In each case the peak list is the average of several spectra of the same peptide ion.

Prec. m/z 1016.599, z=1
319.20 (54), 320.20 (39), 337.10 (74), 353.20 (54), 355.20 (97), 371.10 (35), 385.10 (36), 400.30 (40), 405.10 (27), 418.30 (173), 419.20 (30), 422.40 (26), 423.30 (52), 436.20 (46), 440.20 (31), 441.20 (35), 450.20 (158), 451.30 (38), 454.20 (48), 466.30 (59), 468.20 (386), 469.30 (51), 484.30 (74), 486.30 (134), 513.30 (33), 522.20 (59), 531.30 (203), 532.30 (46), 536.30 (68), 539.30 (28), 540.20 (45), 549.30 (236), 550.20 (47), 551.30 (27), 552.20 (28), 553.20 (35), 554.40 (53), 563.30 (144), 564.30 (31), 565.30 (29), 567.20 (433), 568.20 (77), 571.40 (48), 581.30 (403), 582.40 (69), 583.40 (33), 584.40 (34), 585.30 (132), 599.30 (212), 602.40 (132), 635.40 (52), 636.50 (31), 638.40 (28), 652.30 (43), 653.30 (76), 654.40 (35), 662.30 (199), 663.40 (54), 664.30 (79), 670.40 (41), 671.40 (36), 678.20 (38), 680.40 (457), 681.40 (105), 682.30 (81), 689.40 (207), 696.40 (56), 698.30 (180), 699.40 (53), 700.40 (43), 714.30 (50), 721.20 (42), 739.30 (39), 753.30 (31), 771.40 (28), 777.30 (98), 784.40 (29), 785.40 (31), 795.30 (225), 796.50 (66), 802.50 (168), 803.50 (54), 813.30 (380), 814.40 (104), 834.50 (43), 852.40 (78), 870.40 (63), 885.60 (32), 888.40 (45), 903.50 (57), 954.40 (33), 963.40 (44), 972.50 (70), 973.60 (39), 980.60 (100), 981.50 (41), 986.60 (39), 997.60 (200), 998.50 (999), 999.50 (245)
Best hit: LTLSALVDGK
Confidence in the match: 0.99
Molecular formula: C45H81N11O15; Monoisotopic mass: 1015.5914 Da; Share of listed intensity explained: 45%; Bond coverage: 6 of 9; Stretches of unproven order: L1-T2, V7-D8, G9-K10
Ions assigned: 418.30 -> y4 | 419.20 -> y4 iso1 | 468.20 -> b5-H2O | 469.30 -> b5-H2O iso1 | 486.30 -> b5 | 531.30 -> y5 | 532.30 -> y5 iso1 | 581.30 -> b6-H2O | 582.40 -> b6-H2O iso1 | 585.30 -> y6-NH3 | 599.30 -> b6 | 602.40 -> y6 | 680.40 -> b7-H2O | 681.40 -> b7-H2O iso1 | 689.40 -> y7 | 802.50 -> y8 | 803.50 -> y8 iso1 | 813.30 -> b8 | 814.40 -> b8 iso1 | 998.50 -> precursor-H2O

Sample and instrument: The sample was prepared from Rattus norvegicus. Fragmented using CID. Expect fragment mass errors of up to 0.5 m/z.